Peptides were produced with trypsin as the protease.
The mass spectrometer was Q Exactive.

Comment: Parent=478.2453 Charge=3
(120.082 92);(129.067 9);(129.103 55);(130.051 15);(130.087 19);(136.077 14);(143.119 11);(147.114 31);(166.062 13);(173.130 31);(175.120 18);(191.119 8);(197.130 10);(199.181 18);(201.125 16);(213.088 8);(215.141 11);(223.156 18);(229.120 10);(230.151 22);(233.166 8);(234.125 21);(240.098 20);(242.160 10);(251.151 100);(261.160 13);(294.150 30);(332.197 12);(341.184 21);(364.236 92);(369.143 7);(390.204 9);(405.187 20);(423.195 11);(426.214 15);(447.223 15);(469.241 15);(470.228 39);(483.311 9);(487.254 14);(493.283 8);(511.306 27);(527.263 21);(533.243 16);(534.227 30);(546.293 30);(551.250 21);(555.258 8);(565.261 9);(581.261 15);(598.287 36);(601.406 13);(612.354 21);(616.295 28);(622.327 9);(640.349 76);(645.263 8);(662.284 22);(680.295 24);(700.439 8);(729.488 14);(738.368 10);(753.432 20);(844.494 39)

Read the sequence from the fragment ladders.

The precursor has m/z 478.2453 and charge 3+, which gives a neutral mass of 1431.714 Da.

y series, read from the C-terminus, beginning at water plus a proton (19.018):
y1 147.114: +128.096 = K
y2 294.150: +147.036 = M(+15.99)
y3 423.195: +129.045 = E
y4 551.250: +128.055 = Q
y5 680.295: +129.045 = E
From the last y ion to the intact peptide (MH+): 752.43 = an open gap

b series from the N-terminal end, starting value H+ (1.007):
b2 251.151: +250.144 = a gap (could be H + L/I, in either order)
b3 364.236: +113.085 = L/I
b4 511.306: +147.070 = F
b5 640.349: +129.043 = E
b6 753.432: +113.083 = L/I

Together the steps give [250.144 Da]LFELEQEM[Oxidation]K, with each open stretch written as its mass. Read L as L or I.

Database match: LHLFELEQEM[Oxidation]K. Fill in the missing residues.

250.144: LH, 250.143 by calculation
The whole peptide comes to 1431.707 Da, against 1431.714 measured.

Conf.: 99%
Interpreted peaks: 120.08 imm F, 129.10 y1-H2O, 130.09 y1-NH3, 147.11 y1, 223.16 a2, 230.15 y2-CH4SO, 233.17 int(LF-CO), 251.15 b2, 261.16 int(LF), 294.15 y2, 364.24 b3, 390.20 int(LFE), 405.19 y3-H2O, 423.20 y3, 483.31 a4, 487.25 y4-CH4SO, 511.31 b4, 527.26 int(HLFE), 533.24 y4-H2O, 534.23 y4-NH3, 551.25 y4, 612.35 a5, 616.30 y5-CH4SO, 640.35 b5, 662.28 y5-H2O, 680.30 y5, 753.43 b6